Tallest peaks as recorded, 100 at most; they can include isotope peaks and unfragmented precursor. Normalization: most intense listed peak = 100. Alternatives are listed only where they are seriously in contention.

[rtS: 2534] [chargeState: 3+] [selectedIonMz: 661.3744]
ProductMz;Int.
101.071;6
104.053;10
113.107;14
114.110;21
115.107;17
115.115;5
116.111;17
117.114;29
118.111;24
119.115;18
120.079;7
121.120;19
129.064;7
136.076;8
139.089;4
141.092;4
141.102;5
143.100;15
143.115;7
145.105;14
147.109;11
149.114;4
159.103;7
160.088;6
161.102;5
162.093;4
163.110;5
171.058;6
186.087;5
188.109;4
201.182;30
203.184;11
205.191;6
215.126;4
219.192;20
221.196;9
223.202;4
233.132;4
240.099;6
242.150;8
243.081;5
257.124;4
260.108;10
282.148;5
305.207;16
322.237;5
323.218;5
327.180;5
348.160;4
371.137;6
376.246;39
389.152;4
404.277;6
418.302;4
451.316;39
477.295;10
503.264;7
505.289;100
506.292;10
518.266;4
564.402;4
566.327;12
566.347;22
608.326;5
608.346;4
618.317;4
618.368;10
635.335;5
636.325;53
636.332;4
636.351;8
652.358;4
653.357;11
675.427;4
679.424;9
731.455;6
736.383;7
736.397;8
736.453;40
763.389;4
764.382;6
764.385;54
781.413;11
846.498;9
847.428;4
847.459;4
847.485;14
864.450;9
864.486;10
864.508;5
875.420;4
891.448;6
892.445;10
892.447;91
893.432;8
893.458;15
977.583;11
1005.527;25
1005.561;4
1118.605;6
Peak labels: b2 = 505.29 | b5 = 892.45 | b4 = 764.39 | b3 = 636.33 | y4 = 736.45 | b1 = 376.25 | y1 = 451.32 | tag reporter = 117.11 | b6 = 1005.53 | tag reporter = 118.11 | y2 = 566.35 | tag reporter = 114.11 | tag reporter = 121.12 | tag reporter = 119.12 | tag reporter = 115.11 | tag reporter = 116.11 | b5 isotope = 893.46 | y5-NH3 = 847.49 | tag reporter = 113.11 | y6 = 977.58 | a2 = 477.30 | Imm-M = 104.05 | b2 isotope = 506.29 | a5 = 864.45 | y3 = 679.42 | y5-H2O = 846.50 | QI internal = 242.15 | b7 = 1118.61 | Imm-Q = 101.07 | y5 = 864.51 | tag reporter = 115.12 | QG internal = 186.09 | QQ internal = 257.12 | b5-NH3 = 875.42 | a3 = 608.35 | b3-H2O = 618.32
Interpretation: (itraq8)-AEMQQILQGLDK(itraq8)
Probability: 99%
Mods: an iTRAQ 8-plex tag on the N-terminus and an iTRAQ 8-plex tag on K12
Formula: C72[13C]14H148N22[15N]2O26S
Backbone bonds with an ion: 11 of 11
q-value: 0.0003
Taxon: Mus musculus
Precursor neutral mass: 1981.101 Da

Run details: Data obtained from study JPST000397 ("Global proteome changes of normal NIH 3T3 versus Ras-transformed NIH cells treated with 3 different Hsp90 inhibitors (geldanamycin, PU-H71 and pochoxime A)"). The sample was obtained from Mus musculus. An isogenic pair of normal and Ras-transformed NIH-3T3 mouse fibroblasts was used to test how three chemically different Hsp90 inhibitors (geldanamycin, PU-H71, pochoxime A) change the proteome, and whether transformed cells are more sensitive. Cells were treated at IC25 doses or with DMSO for 24 h, and the eight conditions were multiplexed with iTRAQ 8-plex in three biological experiments, each fractionated before LC-MS/MS. Experimental condition: material: cultured fibroblast cells; time: 24 h treatment; medium: DMEM with 10% fetal bovine serum; mixed in run: normal NIH-3T3 and Ras-transformed NIH-3T3 cells treated with vehicle (DMSO), geldanamycin, PU-H71 or pochoxime A. Digested with trypsin. The instrument used was TripleTOF 5600.